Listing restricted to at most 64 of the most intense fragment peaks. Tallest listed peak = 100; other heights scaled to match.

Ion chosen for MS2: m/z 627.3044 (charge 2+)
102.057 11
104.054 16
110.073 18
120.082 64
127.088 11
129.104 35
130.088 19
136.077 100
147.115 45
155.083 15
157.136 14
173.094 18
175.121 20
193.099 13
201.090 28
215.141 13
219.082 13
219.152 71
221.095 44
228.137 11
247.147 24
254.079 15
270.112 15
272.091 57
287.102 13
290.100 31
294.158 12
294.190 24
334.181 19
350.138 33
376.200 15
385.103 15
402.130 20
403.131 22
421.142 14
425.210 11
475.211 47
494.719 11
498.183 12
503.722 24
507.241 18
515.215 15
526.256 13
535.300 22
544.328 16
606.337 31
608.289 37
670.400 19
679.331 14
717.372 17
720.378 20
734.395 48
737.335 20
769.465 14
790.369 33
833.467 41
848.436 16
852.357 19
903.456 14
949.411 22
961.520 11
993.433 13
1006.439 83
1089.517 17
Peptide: DSSMVQAAM(+15.99)AVK
Match probability: 99%
Modified residues: oxidation on M9; Chemical formula: C50H88N14O19S2; Theoretical neutral mass: 1252.5792 Da; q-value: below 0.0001
Annotation:
102.057 11 ?
104.054 16 M immonium
110.073 18 ?
120.082 64 ?
127.088 11 ?
129.104 35 y1-18
130.088 19 y1-17
136.077 100 ?
147.115 45 y1
155.083 15 ?
157.136 14 ?
173.094 18 ?
175.121 20 ?
193.099 13 ?
201.090 28 ?
215.141 13 ?
219.082 13 ?
219.152 71 ?
221.095 44 ?
228.137 11 ?
247.147 24 ?
254.079 15 ?
270.112 15 ?
272.091 57 b3-18
287.102 13 ?
290.100 31 b3
294.158 12 ?
294.190 24 ?
334.181 19 ?
350.138 33 ?
376.200 15 ?
385.103 15 ?
402.130 20 ?
403.131 22 b4-18
421.142 14 b4
425.210 11 ?
475.211 47 ?
494.719 11 ?
498.183 12 ?
503.722 24 ?
507.241 18 ?
515.215 15 ?
526.256 13 ?
535.300 22 y5
544.328 16 ?
606.337 31 y6
608.289 37 ?
670.400 19 y7-64
679.331 14 ?
717.372 17 y7-17
720.378 20 ?
734.395 48 y7
737.335 20 ?
769.465 14 y8-64
790.369 33 ?
833.467 41 y8
848.436 16 ?
852.357 19 ?
903.456 14 ?
949.411 22 ?
961.520 11 ?
993.433 13 ?
1006.439 83 ?
1089.517 17 ?
Further peaks fit a co-eluting peptide: VFGPDETMSNR, charge 2, m/z 626.79; its peaks: y1 175.12, b2 247.15, y3 376.20, y4 507.24, y5 608.29, y6 737.34, y7 852.36, y8 949.41, y9 1006.44

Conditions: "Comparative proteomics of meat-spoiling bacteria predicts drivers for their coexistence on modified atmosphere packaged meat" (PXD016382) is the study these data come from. Sample conditions: material: bacterial cells; medium: meat simulation medium; time: exponential growth phase. Digestion was done with trypsin. The instrument was Q Exactive HF-X, and the fragmentation method was HCD.